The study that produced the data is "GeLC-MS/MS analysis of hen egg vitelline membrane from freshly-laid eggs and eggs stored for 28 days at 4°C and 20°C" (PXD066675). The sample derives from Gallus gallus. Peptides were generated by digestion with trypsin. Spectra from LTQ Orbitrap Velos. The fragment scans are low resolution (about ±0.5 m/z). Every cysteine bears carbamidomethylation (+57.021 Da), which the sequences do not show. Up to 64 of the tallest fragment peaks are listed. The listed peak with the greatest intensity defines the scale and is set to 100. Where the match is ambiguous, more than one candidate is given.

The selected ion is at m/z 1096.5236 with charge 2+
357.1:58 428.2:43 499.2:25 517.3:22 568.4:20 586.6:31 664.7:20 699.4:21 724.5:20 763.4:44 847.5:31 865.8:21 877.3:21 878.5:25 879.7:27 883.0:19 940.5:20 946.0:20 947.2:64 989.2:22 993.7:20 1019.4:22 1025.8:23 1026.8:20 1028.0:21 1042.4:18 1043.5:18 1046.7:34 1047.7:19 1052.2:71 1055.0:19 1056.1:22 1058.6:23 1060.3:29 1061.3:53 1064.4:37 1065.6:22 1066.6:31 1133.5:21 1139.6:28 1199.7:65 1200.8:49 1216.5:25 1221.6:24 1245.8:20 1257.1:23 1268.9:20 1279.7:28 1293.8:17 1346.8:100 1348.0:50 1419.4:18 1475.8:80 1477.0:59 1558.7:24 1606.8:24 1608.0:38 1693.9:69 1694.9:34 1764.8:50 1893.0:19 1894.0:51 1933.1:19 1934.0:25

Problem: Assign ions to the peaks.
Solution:
y4+ 517.3
y5+ +F 664.7
y9+ 1199.7
y10+ +F 1346.8
y11+ +E 1475.8
y12+ +M 1606.8
y13+ +S 1693.9
y13++ 847.5
y14+ +A 1764.8
y14++ 883.0
y16+ +GA 1893.0
y16++ 947.2
b4+ 357.1
b5+ +A 428.2
b6+ +A 499.2
b7+ +S 586.6
b10+ +MEF 993.7
b17+ 1933.1
b7-H2O+ 568.4
b8-H2O+ 699.4
y9+ 13C 1200.8
y13+ 13C 1694.9
b17+ 13C 1934.0

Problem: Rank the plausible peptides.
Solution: [+42.0106]-GSIGAASMEFCFDIFKELK 0.99

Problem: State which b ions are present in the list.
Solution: b4, b5, b6, b7, b10 and b17.